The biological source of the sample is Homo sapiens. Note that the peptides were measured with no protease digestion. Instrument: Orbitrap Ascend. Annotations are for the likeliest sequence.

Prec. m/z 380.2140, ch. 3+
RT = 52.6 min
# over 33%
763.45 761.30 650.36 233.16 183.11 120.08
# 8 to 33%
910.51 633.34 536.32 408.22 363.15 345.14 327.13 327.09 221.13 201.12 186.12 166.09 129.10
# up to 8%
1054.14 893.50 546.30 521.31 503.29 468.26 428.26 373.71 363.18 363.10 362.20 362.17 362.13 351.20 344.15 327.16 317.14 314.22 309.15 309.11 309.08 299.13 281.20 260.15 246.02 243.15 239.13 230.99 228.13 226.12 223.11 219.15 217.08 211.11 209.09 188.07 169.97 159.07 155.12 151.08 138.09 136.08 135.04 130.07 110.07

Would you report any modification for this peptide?
No, there is none to report.

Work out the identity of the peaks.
{"y(1)+ +F": 166.09, "y(2)+ +G": 223.11, "y(3)+ +K": 351.20, "y(4)+ +G": 408.22, "y(5)+ +K": 536.32, "y(6)+ +N": 650.36, "y(7)+ +I": 763.45, "y(8)+ +F": 910.51, "y(5)-NH3++": 260.15, "y(6)-NH3+": 633.34, "y(7)-NH3++": 373.71, "b(2)-H2O+": 211.11, "a(2)+": 201.12, "int(KG)": 186.12, "int(IN)": 228.13, "int(NK)": 243.15, "int(KGK)": 314.22, "int(NKGK)": 428.26, "imm(F)": 120.08}

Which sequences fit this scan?
EVFINKGKGF
Confidence in the match: 99%
Lower-ranked matches: n/a